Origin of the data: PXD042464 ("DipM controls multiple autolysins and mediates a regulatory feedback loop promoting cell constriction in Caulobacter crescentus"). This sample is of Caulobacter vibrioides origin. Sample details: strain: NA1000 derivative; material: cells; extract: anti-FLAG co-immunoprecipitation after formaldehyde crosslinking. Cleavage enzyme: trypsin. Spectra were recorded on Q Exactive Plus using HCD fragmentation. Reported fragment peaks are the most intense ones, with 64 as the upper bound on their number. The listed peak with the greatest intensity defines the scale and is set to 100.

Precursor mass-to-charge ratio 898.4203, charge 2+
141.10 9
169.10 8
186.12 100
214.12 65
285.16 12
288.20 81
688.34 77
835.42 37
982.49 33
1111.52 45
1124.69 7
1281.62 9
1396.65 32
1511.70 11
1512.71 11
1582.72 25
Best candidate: NVADN[Deamidated]GIEFFPMGDIR
Assignment confidence: very high
Modified residues: deamidation on N5 | Formula: C79H118N20O26S | Precursor mass error: +0.8 ppm | Matched intensity: 96% | Cleavages seen: 9 of 15 | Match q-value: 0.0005 | Organism: Caulobacter vibrioides
Ions assigned: 288.20 [y2 +IR], 688.34 [y6], 835.42 [y7 +F], 982.49 [y8 +F], 1111.52 [y9 +E], 1281.62 [y11 +GI], 1396.65 [y12 +N[Deamidated]], 1511.70 [y13 +D], 1582.72 [y14 +A], 214.12 [b2 +NV], 285.16 [b3 +A], 186.12 [a2], 1512.71 [y13 iso1]